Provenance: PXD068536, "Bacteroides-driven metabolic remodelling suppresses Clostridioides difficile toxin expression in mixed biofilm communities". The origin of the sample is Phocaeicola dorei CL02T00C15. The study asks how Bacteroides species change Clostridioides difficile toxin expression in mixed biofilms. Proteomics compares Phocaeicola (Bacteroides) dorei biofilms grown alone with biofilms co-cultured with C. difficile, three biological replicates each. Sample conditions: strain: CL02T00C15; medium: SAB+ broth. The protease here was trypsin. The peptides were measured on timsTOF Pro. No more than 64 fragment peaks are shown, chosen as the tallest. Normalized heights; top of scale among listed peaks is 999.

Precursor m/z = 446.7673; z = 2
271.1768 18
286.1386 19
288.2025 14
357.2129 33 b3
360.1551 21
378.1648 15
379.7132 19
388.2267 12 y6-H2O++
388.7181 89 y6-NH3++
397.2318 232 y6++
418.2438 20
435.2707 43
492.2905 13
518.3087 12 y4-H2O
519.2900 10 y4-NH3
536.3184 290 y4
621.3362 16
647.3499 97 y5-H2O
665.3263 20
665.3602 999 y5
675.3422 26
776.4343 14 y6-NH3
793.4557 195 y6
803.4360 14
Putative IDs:
1) VKEYVVR [70%]